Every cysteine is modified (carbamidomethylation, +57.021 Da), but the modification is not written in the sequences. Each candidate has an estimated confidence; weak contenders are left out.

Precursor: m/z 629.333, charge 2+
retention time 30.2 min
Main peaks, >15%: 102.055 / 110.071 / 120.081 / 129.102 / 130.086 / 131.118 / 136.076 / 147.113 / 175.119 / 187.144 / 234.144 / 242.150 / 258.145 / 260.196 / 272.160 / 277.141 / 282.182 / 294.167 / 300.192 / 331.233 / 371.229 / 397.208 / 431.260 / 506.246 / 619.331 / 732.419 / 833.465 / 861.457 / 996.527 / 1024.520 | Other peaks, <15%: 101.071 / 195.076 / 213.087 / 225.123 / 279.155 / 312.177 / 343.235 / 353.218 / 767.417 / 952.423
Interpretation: HRPDLIEYSK, near certain
Modified residues: none
Formula: C56H88N16O17
Monoisotopic mass: 1256.6513 Da
Intensity explained: 64%
Bonds covered: 7 of 9
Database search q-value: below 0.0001
Precursor neutral mass: 1256.651 Da
Ion assignments:
102.06 → E immonium
110.07 → H immonium
129.10 → y1-18
130.09 → y1-17
136.08 → Y immonium
147.11 → y1
213.09 → PD internal
234.14 → y2
277.14 → b2-17
294.17 → b2
397.21 → y3
506.25 → b4
619.33 → b5
732.42 → b6
833.47 → a7
861.46 → b7
996.53 → a8
1024.52 → b8

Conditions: Source organism: Schistosoma mansoni. Sample conditions: material: male posterior third (back end); time: adult, 45 days after mouse infection; sex: male. Enzyme: trypsin.